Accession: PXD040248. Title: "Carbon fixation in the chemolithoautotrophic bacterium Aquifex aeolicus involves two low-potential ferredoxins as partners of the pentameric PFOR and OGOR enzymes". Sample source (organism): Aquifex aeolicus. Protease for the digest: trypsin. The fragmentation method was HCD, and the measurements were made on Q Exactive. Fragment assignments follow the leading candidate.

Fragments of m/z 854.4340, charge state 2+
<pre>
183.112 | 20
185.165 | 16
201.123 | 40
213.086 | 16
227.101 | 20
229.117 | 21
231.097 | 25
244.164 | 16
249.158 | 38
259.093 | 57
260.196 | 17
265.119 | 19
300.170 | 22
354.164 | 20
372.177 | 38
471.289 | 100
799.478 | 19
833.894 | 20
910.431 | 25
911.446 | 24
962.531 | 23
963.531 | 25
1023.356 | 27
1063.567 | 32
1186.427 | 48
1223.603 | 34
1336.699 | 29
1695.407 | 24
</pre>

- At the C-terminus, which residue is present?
  K = lysine.

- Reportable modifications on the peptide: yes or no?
  Yes; carbamidomethylation on C5.

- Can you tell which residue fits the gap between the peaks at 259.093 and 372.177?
  With a residue mass of 113.084, leucine or isoleucine (L/I) matches the gap of 113.084.

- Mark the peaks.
  y4 471.289 | y7 +NLT 799.478 | y8 +Y 962.531 | y9 +T 1063.567 | y10 +C(+57.02) 1223.603 | y11 +L 1336.699 | b2 +EE 259.093 | b3 +I 372.177 | b3-H2O 354.164 | a2 231.097 | internal TY 265.119 | y8 iso1 963.531

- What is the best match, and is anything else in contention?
  EEILC(+57.02)TYNLTPVQK
Confidence: 99%

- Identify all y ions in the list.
  y4, y7, y8, y9, y10 and y11.

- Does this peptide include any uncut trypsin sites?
  No missed cleavages.

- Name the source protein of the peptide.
  Aconitate hydratase A (aco, O67656), residues 624 to 637.